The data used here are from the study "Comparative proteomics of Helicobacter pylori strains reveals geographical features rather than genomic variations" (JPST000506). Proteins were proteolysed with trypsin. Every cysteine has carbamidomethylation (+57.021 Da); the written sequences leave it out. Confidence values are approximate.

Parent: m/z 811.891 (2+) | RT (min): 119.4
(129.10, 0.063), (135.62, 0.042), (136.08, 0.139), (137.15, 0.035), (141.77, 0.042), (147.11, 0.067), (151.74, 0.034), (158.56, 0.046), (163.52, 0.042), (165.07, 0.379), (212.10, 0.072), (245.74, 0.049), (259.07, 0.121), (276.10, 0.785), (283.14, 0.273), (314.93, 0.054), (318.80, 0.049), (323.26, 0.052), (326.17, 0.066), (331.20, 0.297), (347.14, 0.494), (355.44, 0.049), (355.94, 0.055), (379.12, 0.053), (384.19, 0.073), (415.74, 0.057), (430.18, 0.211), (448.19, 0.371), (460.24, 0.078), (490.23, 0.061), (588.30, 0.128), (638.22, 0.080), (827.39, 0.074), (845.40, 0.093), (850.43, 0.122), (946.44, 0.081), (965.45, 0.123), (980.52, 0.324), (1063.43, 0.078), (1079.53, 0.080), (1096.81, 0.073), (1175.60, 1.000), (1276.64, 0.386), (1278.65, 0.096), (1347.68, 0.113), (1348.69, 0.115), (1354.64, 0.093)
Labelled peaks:
ion	m/z
y1-H2O	129.10
imm Y	136.08
y1	147.11
b2-CH4SO	212.10
b2-NH3	259.07
b2	276.10
b3-CH4SO	283.14
PLD internal	326.17
y3	331.20
b3	347.14
b4-CH4SO	384.19
b4-H2O	430.18
b4	448.19
y4	460.24
y5	588.30
y7	850.43
y8	965.45
y10	1175.60
y11	1276.64
y12	1347.68
y12+i	1348.69
Top candidate: M(ox)QATPLDYVQEPSK
Certainty: very strong, 99%
PTMs: oxidation on M1
Share of listed intensity explained: 70%
Cleavages seen: 9 of 13
Source protein: NADH-quinone oxidoreductase subunit I (nuoI, O25858)
Location: 187-200
Species: Helicobacter pylori
Precursor neutral mass: 1621.767 Da